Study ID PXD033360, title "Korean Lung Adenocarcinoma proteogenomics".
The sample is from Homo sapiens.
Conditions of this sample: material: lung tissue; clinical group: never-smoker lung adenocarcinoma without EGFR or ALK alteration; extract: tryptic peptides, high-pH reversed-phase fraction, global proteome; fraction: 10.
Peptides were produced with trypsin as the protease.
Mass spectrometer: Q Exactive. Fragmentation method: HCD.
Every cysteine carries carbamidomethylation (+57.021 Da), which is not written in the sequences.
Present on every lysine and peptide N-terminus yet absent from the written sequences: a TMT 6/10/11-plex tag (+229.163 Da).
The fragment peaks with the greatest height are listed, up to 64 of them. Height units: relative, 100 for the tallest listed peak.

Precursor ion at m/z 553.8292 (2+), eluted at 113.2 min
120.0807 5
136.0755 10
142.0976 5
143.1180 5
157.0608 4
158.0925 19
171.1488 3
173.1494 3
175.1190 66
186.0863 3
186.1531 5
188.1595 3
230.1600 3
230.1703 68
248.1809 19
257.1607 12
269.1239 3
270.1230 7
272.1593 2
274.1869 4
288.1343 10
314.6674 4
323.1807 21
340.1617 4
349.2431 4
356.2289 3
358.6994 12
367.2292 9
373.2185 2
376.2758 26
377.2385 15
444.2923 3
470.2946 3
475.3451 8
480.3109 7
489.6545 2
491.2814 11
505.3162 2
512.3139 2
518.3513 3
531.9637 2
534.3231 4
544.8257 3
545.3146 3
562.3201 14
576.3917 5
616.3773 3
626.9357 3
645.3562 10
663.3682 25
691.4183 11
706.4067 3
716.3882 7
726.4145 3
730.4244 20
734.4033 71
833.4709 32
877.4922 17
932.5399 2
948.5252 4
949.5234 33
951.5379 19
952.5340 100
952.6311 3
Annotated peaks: {"y1 +R": 175.1190, "y2 +V": 274.1869, "y4 +AV": 444.2923, "y6 +AT": 616.3773, "y7 +N": 730.4244, "b1 +F": 377.2385, "b2 +N": 491.2814, "b3 +A": 562.3201, "b4 +T": 663.3682, "b5 +A": 734.4033, "b6 +V": 833.4709, "b7 +V": 932.5399, "y1-NH3": 158.0925, "y2-NH3": 257.1607, "y3-NH3": 356.2289, "b4-H2O": 645.3562, "b5-H2O": 716.3882, "a1": 349.2431, "a3": 534.3231, "a5": 706.4067, "precursor-H2O 2+": 544.8257, "precursor-NH3 2+": 545.3146, "internal NA": 186.0863, "internal TAV": 272.1593, "imm(F)": 120.0807, "whole tag": 230.1703}
Likeliest peptide: FNATAVVR [99%]
Molecular formula: C47[13C]4H84N13[15N]O13 | Share of listed intensity explained: 52% | Bond coverage: 7 of 7 | Measured neutral mass: 1105.644 Da | Termini: one end was not made by the enzyme | Residues whose order the peaks leave open: none